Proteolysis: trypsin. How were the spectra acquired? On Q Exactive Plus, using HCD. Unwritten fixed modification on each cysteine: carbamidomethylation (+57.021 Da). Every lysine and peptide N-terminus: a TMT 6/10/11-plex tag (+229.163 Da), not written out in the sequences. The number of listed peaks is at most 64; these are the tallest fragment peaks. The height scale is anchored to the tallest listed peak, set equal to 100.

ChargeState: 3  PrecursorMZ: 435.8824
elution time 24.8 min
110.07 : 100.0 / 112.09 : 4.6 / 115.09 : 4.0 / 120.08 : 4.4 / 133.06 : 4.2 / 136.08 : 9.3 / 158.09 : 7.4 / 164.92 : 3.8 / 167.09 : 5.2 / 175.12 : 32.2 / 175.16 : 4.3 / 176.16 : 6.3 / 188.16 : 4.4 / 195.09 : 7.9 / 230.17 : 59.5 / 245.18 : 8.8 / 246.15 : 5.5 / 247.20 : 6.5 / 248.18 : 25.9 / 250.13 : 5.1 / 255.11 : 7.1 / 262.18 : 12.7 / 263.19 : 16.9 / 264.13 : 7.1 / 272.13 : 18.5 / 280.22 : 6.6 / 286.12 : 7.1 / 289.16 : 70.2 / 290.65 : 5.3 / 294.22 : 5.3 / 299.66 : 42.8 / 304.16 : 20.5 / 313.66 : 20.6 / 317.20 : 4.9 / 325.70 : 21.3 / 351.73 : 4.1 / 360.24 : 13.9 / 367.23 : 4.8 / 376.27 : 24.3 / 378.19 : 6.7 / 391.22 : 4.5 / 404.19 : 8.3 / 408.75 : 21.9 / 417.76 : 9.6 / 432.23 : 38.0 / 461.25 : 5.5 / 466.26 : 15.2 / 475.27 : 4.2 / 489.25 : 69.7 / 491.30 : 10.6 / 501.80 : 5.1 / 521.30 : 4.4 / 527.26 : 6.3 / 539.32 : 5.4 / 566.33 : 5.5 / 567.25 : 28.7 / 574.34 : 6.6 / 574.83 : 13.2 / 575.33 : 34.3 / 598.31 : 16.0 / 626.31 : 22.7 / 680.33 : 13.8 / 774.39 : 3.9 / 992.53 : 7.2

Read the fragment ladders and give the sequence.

The precursor, m/z 435.8824 with charge state 3+, has neutral mass 1304.625 Da.

Starting from water plus a proton (19.018), the y series reads from the C-terminus:
y1 175.12: +156.10 = R
y2 289.16: +114.04 = N
y3 404.19: +115.03 = D
y4 567.25: +163.06 = Y
y5 680.33: +113.08 = L/I
Taking the last y ion from MH+ leaves 625.30 = an unread stretch

The b ions, taken from the N-terminus, build up from a proton (1.007):
b1 317.20: +316.19 = S with the terminal +229.16
b2 432.23: +115.03 = maybe D
b3 489.25: +57.02 = G
b4 626.31: +137.06 = H

So far the sequence reads S<115.03>GHLYDNR, with masses in place of the unread parts. Read L as L or I.

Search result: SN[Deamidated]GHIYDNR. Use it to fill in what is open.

115.03 Da is N[Deamidated], whose residues add up to 115.027.
Peptide mass: 1304.631 Da (calculated).

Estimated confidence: 99%
Fragment matches:
* 110.07 = imm. H
* 112.09 = imm. R-NH3
* 136.08 = imm. Y
* 158.09 = y(1)-NH3
* 167.09 = int GH-CO
* 175.12 = y(1)
* 195.09 = int GH
* 230.17 = intact tag
* 272.13 = y(2)-NH3
* 289.16 = y(2)
* 313.66 = b(4)++
* 317.20 = b(1)
* 404.19 = y(3)
* 432.23 = b(2)
* 461.25 = a(3)
* 489.25 = b(3)
* 567.25 = y(4)
* 598.31 = a(4)
* 626.31 = b(4)
* 680.33 = y(5)